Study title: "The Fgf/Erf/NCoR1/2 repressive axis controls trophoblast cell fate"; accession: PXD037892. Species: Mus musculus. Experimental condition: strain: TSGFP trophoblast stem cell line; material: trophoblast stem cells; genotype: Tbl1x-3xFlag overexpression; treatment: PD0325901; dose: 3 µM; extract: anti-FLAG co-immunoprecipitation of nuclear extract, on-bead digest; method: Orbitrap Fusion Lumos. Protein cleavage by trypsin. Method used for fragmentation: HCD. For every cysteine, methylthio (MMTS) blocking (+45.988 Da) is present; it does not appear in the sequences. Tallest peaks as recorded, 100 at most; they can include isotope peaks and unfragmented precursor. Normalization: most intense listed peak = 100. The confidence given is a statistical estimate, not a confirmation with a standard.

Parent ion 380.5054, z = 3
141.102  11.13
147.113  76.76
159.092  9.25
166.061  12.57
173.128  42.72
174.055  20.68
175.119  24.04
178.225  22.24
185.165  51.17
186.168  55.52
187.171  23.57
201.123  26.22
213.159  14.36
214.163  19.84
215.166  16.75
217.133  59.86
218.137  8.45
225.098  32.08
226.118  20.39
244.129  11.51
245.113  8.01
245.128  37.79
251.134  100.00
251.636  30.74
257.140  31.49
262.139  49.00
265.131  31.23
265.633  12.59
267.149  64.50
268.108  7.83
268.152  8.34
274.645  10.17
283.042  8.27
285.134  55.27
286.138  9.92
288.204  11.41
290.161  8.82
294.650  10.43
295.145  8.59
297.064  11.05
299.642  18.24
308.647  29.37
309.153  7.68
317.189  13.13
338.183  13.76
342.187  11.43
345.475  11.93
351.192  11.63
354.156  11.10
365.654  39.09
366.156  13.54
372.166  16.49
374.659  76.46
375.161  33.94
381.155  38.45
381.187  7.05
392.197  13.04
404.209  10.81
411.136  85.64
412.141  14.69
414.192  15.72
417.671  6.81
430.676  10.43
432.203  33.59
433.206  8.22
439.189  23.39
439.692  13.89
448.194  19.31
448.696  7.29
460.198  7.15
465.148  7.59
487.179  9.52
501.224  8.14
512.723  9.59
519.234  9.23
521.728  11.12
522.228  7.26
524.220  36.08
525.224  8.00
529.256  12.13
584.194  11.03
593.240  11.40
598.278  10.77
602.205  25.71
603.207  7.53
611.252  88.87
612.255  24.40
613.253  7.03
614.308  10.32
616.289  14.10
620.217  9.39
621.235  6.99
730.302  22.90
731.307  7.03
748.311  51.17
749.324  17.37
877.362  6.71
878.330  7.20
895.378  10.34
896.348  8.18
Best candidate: PFFHSLCDK - 0.99
Modifications: only the fixed ones
Theoretical neutral mass: 1138.4940 Da
Matched intensity: 65%
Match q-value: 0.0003
Precursor neutral mass: 1138.494 Da
Residues whose order the peaks leave open: none
Labelled peaks:
ion	m/z
y1	147.113
int. SL-CO	173.128
int. SL	201.123
a2	217.133
a2 M+1	218.137
int. HS	225.098
y2-H2O	244.129
y2-NH3	245.113
b2	245.128
int. FH-CO	257.140
y2	262.139
b4^2	265.131
b4^2 M+1	265.633
int. FF-CO	267.149
int. FF-CO M+1	268.152
int. FH	285.134
int. FH M+1	286.138
int. FF	295.145
b5-H2O^2	299.642
b5^2	308.647
int. HSL	338.183
int. FHS-H2O	354.156
y6-H2O^2	365.654
y6-H2O^2 M+1	366.156
int. FHS	372.166
y6^2	374.659
y6^2 M+1	375.161
b3	392.197
y3	411.136
y3 M+1	412.141
int. FFH	432.203
int. FFH M+1	433.206
y7-H2O^2	439.189
y7-H2O^2 M+1	439.692
y7^2	448.194
y7^2 M+1	448.696
int. SLCD	465.148
int. HSLC	487.179
y8-H2O^2	512.723
int. FFHS	519.234
y8^2	521.728
y8^2 M+1	522.228
y4	524.220
y4 M+1	525.224
b4	529.256
y5-H2O	593.240
b5-H2O	598.278
y5	611.252
y5 M+1	612.255
y5 M+2	613.253
b5	616.289
y6-H2O	730.302
y6-H2O M+1	731.307
y6	748.311
y7-H2O	877.362
y7	895.378